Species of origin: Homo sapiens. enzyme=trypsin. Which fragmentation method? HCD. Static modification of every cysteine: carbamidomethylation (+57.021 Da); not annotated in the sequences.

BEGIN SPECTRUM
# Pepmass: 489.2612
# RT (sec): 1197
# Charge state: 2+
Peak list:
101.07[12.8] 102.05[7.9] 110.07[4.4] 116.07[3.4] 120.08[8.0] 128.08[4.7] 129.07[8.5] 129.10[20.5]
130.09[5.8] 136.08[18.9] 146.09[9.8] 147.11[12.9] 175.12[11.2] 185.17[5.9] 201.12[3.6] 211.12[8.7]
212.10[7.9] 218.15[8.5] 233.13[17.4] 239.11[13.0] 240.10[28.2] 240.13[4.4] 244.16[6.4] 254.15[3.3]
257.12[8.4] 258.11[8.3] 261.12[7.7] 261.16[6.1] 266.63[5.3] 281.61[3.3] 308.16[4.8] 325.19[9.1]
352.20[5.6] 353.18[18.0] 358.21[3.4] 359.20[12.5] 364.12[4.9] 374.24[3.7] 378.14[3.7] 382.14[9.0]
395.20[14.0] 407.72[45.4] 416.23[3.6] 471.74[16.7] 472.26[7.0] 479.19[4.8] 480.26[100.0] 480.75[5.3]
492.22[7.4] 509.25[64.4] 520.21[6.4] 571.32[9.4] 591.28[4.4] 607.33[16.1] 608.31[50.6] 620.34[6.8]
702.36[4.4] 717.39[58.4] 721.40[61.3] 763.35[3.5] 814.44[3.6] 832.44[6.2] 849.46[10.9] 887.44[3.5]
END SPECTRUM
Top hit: QQLVNGYR
How sure: almost certain, 99%
Also possible: none found
Elemental formula: C42H68N14O13
Calculated monoisotopic mass: 976.5090 Da
Precursor error: -1.2 ppm
Matched intensity: 50%
Bonds covered: 6 of 7
From protein: Chondroitin sulfate synthase 2 (CHPF, Q8IZ52)
Location: 446-453
Organism: Homo sapiens
Observed mass: 976.508 Da
Order not fixed by the main ion series: G6-Y7
Peak assignments:
m/z 480.26: parent-H2O++
m/z 509.25: y4
m/z 721.40: y6
m/z 608.31: y5
m/z 240.10: b2-NH3
m/z 136.08: immonium Y
m/z 353.18: b3-NH3
m/z 395.20: y3
m/z 239.11: b2-H2O
m/z 101.07: a1
m/z 175.12: y1
m/z 849.46: y7
m/z 257.12: b2
m/z 492.22: y4-NH3
m/z 352.20: b3-H2O
m/z 480.75: parent-NH3++
m/z 591.28: y5-NH3